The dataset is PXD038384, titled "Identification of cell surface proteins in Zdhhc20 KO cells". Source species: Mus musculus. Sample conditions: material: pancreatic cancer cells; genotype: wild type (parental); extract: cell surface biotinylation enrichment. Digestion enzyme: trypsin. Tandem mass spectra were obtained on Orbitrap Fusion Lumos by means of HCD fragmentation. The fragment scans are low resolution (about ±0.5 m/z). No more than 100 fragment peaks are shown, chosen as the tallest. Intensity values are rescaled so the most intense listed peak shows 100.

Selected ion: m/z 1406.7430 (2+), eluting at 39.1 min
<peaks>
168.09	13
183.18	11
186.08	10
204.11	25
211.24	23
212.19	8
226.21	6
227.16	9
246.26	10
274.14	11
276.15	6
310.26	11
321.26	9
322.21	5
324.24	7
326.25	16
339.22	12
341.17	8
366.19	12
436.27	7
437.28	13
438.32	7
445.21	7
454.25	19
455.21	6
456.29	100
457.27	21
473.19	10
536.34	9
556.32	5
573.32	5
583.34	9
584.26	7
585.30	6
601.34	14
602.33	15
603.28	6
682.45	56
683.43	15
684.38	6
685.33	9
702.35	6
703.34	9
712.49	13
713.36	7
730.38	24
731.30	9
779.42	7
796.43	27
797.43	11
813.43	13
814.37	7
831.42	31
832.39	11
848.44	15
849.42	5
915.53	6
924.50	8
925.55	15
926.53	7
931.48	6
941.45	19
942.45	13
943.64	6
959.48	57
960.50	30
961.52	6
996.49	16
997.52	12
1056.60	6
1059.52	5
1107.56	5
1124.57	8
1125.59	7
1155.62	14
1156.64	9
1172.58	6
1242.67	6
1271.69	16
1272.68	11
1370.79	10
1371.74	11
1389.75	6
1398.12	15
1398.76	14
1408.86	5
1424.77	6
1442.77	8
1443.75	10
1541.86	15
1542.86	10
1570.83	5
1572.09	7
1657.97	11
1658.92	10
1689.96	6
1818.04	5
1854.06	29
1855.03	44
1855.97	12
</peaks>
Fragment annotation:
| m/z | ion |
|---|---|
| 246.26 | y2 |
| 456.29 | y4 |
| 682.45 | y6 |
| 796.43 | y7 |
| 925.55 | y8 |
| 996.49 | y9 |
| 1124.57 | y10 |
| 1271.69 | y11 |
| 1370.79 | y12 |
| 1570.83 | y14 |
| 1657.97 | y15 |
| 1854.06 | y17 |
| 226.21 | b2 |
| 339.22 | b3 |
| 454.25 | b4 |
| 601.34 | b5 |
| 730.38 | b6 |
| 831.42 | b7 |
| 959.48 | b8 |
| 1056.60 | b9 |
| 1155.62 | b10 |
| 1242.67 | b11 |
| 1442.77 | b13 |
| 1541.86 | b14 |
| 341.17 | y3-H2O |
| 779.42 | y7-NH3 |
| 1107.56 | y10-NH3 |
| 321.26 | b3-H2O |
| 436.27 | b4-H2O |
| 437.28 | b4-NH3 |
| 583.34 | b5-H2O |
| 712.49 | b6-H2O |
| 813.43 | b7-H2O |
| 941.45 | b8-H2O |
| 1424.77 | b13-H2O |
| 573.32 | a5 |
| 702.35 | a6 |
| 931.48 | a8 |
| 455.21 | b4 iso1 |
| 457.27 | y4 iso1 |
| 683.43 | y6 iso1 |
| 731.30 | b6 iso1 |
| 797.43 | y7 iso1 |
| 832.39 | b7 iso1 |
| 926.53 | y8 iso1 |
| 960.50 | b8 iso1 |
| 997.52 | y9 iso1 |
| 1156.64 | b10 iso1 |
| 1272.68 | y11 iso1 |
| 1542.86 | b14 iso1 |
| 1658.92 | y15 iso1 |
Matches:
* KPLDFETQPVSSIVFQAENPEPLVK	near certain, 99%
PTMs: none; Calculated monoisotopic mass: 2811.4695 Da; Precursor error: +0.7 ppm; Backbone bonds with an ion: 19 of 24; Neutral mass: 2811.471 Da